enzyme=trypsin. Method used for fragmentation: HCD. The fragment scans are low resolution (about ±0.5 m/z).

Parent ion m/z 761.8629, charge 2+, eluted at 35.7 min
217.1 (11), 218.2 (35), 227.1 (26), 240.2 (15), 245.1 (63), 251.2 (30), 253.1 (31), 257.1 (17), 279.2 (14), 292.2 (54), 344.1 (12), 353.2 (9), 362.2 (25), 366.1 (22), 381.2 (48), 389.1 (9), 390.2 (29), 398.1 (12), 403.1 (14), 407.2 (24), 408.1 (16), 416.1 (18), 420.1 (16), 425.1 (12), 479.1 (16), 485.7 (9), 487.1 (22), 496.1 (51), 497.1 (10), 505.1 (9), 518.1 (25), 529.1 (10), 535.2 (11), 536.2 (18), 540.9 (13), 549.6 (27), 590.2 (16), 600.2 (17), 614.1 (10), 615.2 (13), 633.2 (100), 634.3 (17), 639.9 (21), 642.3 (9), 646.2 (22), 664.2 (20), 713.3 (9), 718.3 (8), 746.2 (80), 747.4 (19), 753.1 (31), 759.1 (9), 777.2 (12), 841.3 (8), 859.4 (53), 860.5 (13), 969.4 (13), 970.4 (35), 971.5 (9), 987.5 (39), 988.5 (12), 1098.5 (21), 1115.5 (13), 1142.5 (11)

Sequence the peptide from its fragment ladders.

A neutral mass of 1521.711 Da follows from the precursor at m/z 761.8629 with charge 2+.

Reading the y ions from the C-terminus, with water plus a proton (19.018) as the start:
y2 218.2: +199.2 = a gap consistent with A + K/Q
y3 381.2: +163.0 = Y
y4 496.1: +114.9 = D
y5 633.2: +137.1 = H
y6 746.2: +113.0 = L/I
y7 859.4: +113.2 = L/I
y8 987.5: +128.1 = K/Q
y9 1115.5: +128.0 = K/Q
Step from the last y ion to MH+: 407.2 = a gap (residues unknown)

Beginning at a proton (1.007), read the b ions from the N-terminus:
b2 245.1: +244.1 = a gap consistent with D + E, or F + P, or L/I + M, or M(+15.99) + P
b4 536.2: +291.1 = a gap consistent with C(+57.02) + M, or K/Q + Y
b5 664.2: +128.0 = K/Q
b6 777.2: +113.0 = L/I
b 1142.5: +365.3 = a gap (residues unknown)
End of the b ladder to MH+ - H2O: 362.2 = a gap (residues unknown)

From b 245.1, y 1115.5 and the neutral mass: 163.1 = Y

These steps get as far as <gap 244.1>Y(K/Q)(K/Q)LLHDY<gap 199.2>, leaving the gaps open. I and L are not distinguished.

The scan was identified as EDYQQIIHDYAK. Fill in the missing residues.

ED accounts for the 244.1 gap (calc. 244.070).
AK accounts for the 199.2 gap (calc. 199.132).
Whole peptide: calculated 1521.710 Da, measured 1521.711.

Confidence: 0.99
What each peak is: {"y(2)": 218.2, "y(3)": 381.2, "y(4)": 496.1, "y(5)": 633.2, "y(6)": 746.2, "y(7)": 859.4, "y(8)": 987.5, "y(9)": 1115.5, "y(10)²⁺": 639.9, "b(2)": 245.1, "b(4)": 536.2, "b(5)": 664.2, "b(6)": 777.2, "b(9)": 1142.5, "y(4)-NH3": 479.1, "y(5)-H2O": 615.2, "y(9)-NH3": 1098.5, "b(3)-H2O": 390.2, "b(4)-H2O": 518.1, "b(5)-H2O": 646.2, "a(2)": 217.1, "prec-H2O²⁺": 753.1, "y(4) iso1": 497.1, "y(5) iso1": 634.3, "y(6) iso1": 747.4, "y(7) iso1": 860.5, "y(8) iso1": 988.5}